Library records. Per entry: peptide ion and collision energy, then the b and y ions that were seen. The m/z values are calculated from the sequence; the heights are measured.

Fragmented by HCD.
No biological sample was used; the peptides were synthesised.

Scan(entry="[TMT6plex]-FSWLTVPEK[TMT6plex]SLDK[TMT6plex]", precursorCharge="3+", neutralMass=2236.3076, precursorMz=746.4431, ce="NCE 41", x=[376.28,377.24,464.27,491.30,524.84,604.39,637.89,650.35,687.42,691.42,737.95,763.43,773.96,794.49,817.47,864.48,874.01,887.53,931.05,931.53,963.55,1048.68,1177.72,1189.65,1274.77,1373.84,1474.89], rel=[100.0,35.0,47.0,15.0,16.0,10.0,66.0,54.0,10.0,23.0,18.0,42.0,7.0,12.0,6.0,60.0,4.0,7.0,6.0,18.0,34.0,6.0,3.0,7.0,52.0,5.0,5.0], label=["y(1)","b(1)","b(2)","y(2)","y(5)^2+","y(3)","y(7)^2+","b(3)","y(8)^2+","y(4)","y(9)^2+","b(4)","b(9)^2+","y(10)^2+","b(10)^2+","b(5)","b(11)^2+","y(11)^2+","y(12)^2+","b(12)^2+","b(6)","y(5)","y(6)","b(8)","y(7)","y(8)","y(9)"])

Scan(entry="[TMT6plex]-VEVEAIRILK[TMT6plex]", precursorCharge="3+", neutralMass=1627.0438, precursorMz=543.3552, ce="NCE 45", x=[329.24,376.28,379.78,436.32,458.28,471.84,489.36,513.81,557.35,570.35,585.89,602.44,626.89,650.41,686.39,757.43,870.51,1071.71,1170.78,1299.82], rel=[31.5,72.2,3.7,3.7,74.1,25.9,64.8,20.4,48.1,3.7,11.1,42.6,3.7,14.8,100.0,66.7,16.7,5.6,1.9,13.0], label=["b(1)","y(1)","y(4)^2+","y(5)^2+","b(2)","y(6)^2+","y(2)","b(7)^2+","b(3)","b(8)^2+","y(8)^2+","y(3)","b(9)^2+","y(9)^2+","b(4)","b(5)","b(6)","y(7)","y(8)","y(9)"])

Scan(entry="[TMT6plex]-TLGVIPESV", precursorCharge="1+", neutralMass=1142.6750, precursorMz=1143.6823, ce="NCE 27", x=[331.22,431.21,444.30,501.32,544.30,600.39,713.48,813.47,939.57,1026.60], rel=[3.0,6.0,6.0,5.0,3.0,37.0,100.0,1.0,6.0,4.0], label=["b(1)","y(4)","b(2)","b(3)","y(5)","b(4)","b(5)","y(8)","b(7)","b(8)"])

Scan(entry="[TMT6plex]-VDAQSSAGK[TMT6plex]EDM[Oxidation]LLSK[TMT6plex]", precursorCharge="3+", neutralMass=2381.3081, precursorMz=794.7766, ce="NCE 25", x=[329.24,376.28,444.27,463.31,716.40,773.91,836.51,870.48,903.97,960.51,970.03,1027.55], rel=[16.7,16.7,66.7,16.7,33.3,100.0,50.0,16.7,16.7,16.7,66.7,33.3], label=["b(1)","y(1)","b(2)","y(2)","b(10)^2+","b(11)^2+","y(5)","y(12)^2+","b(13)^2+","b(14)^2+","y(14)^2+","y(15)^2+"])

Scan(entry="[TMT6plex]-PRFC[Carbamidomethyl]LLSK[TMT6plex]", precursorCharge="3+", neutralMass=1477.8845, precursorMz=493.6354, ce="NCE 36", x=[242.17,315.70,376.28,395.72,452.26,463.31,508.80,552.32,576.39,630.39,689.48,790.42,849.51,903.51,996.57,1016.59,1103.62], rel=[11.0,7.0,59.0,13.0,14.0,100.0,12.0,7.0,47.0,8.0,12.0,3.0,4.0,8.0,4.0,7.0,5.0], label=["b(2)^2+","b(3)^2+","y(1)","b(4)^2+","b(5)^2+","y(2)","b(6)^2+","b(7)^2+","y(3)","b(3)","y(4)","b(4)","y(5)","b(5)","y(6)","b(6)","b(7)"])

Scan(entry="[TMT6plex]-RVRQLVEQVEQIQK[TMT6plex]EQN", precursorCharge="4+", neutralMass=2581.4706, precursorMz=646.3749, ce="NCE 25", x=[133.06,261.12,390.16,413.59,438.24,446.61,489.63,494.78,532.31,555.85,558.81,570.01,612.69,619.88,669.41,731.78,733.94,747.42,774.79,797.96,817.48,854.51,875.48,918.54,971.53,988.56,1116.62], rel=[21.0,12.0,6.0,3.0,10.0,6.0,28.0,9.0,100.0,2.0,2.0,38.0,44.0,6.0,10.0,68.0,31.0,27.0,52.0,65.0,24.0,21.0,23.0,2.0,2.0,4.0,1.0], label=["y(1)","y(2)","y(3)","b(8)^3+","y(5)^2+","b(9)^3+","b(10)^3+","y(6)^2+","b(11)^3+","b(7)^2+","y(7)^2+","b(12)^3+","b(13)^3+","b(8)^2+","b(9)^2+","b(14)^3+","b(10)^2+","y(4)","b(15)^3+","b(11)^2+","b(16)^3+","b(12)^2+","y(5)","b(13)^2+","y(14)^2+","y(6)","y(7)"])

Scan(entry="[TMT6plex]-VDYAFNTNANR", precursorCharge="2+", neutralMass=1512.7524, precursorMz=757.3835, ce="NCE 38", x=[175.12,289.16,329.24,360.20,444.27,474.24,575.29,607.33,678.37,689.33,825.43,836.40,907.44,939.48,1040.53,1070.50,1185.53], rel=[53.0,6.0,34.0,9.0,100.0,8.0,7.0,29.0,51.0,7.0,23.0,7.0,9.0,9.0,3.0,19.0,6.0], label=["y(1)","y(2)","b(1)","y(3)","b(2)","y(4)","y(5)","b(3)","b(4)","y(6)","b(5)","y(7)","y(8)","b(6)","b(7)","y(9)","y(10)"])

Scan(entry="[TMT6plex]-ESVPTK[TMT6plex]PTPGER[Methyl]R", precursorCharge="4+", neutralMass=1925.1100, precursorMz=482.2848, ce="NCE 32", x=[173.12,175.12,237.64,314.68,345.24,359.21,365.20,395.24,413.73,446.24,461.28,474.28,494.30,523.31,531.30,545.31,550.84,584.67,592.36,628.35,642.88,649.89,691.41,729.40,743.41,784.46,791.45,826.45], rel=[41.0,29.0,1.0,32.0,5.0,8.0,2.0,1.0,33.0,37.0,38.0,2.0,4.0,13.0,4.0,54.0,100.0,13.0,10.0,28.0,4.0,15.0,17.0,3.0,3.0,4.0,10.0,7.0], label=["y(2)^2+","y(1)","y(3)^2+","y(5)^2+","y(2)","b(1)","y(6)^2+","y(8)^3+","y(7)^2+","b(2)","y(10)^3+","y(3)","y(11)^3+","y(12)^3+","y(4)","b(3)","b(6)^2+","b(12)^3+","y(8)^2+","y(5)","y(9)^2+","b(8)^2+","y(10)^2+","y(6)","b(5)","y(12)^2+","b(11)^2+","y(7)"])

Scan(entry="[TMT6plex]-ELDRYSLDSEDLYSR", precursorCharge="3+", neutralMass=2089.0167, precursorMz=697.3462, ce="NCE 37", x=[175.12,262.15,359.21,372.22,425.21,453.75,472.30,497.26,538.30,553.81,587.32,611.32,653.33,654.84,719.36,752.36,776.87,782.37,809.87,833.41,866.41,869.40,914.94,958.46,984.43,1097.51,1184.54,1221.63,1347.61,1552.73], rel=[26.0,6.0,9.0,11.0,6.0,2.0,7.0,5.0,49.0,4.0,23.0,59.0,12.0,5.0,11.0,19.0,100.0,5.0,2.0,18.0,6.0,44.0,5.0,13.0,18.0,7.0,8.0,1.0,6.0,3.0], label=["y(1)","y(2)","b(1)","b(4)^2+","y(3)","b(5)^2+","b(2)","b(6)^2+","y(4)","b(7)^2+","b(3)","b(8)^2+","y(5)","b(9)^2+","b(10)^2+","y(12)^2+","b(11)^2+","y(6)","y(13)^2+","b(12)^2+","y(14)^2+","y(7)","b(13)^2+","b(14)^2+","y(8)","y(9)","y(10)","b(8)","y(11)","b(11)"])

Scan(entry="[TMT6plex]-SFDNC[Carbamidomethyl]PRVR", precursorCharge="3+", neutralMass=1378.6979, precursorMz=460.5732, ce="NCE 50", x=[175.12,264.17,274.19,317.20,344.19,401.21,430.29,458.72,464.27,527.34,579.30,693.34], rel=[100.0,9.0,32.0,80.0,3.0,6.0,1.0,1.0,33.0,5.0,67.0,10.0], label=["y(1)","y(4)^2+","y(2)","b(1)","y(5)^2+","y(6)^2+","y(3)","y(7)^2+","b(2)","y(4)","b(3)","b(4)"])

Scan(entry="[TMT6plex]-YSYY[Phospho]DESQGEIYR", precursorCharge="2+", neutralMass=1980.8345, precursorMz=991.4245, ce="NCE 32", x=[175.12,338.18,393.23,451.27,480.27,580.31,637.33,643.33,765.39,852.42,886.36,981.46,1001.39,1096.49,1130.43,1217.46,1339.52,1345.52,1402.54,1502.58,1531.58,1589.62,1644.67,1807.73], rel=[68.0,28.0,100.0,43.0,46.0,8.0,32.0,24.0,13.0,50.0,13.0,100.0,77.0,14.0,26.0,7.0,8.0,5.0,4.0,12.0,19.0,31.0,4.0,12.0], label=["y(1)","y(2)","b(1)","y(3)","b(2)","y(4)","y(5)","b(3)","y(6)","y(7)","b(4)","y(8)","b(5)","y(9)","b(6)","b(7)","y(10)","b(8)","b(9)","y(11)","b(10)","y(12)","b(11)","b(12)"])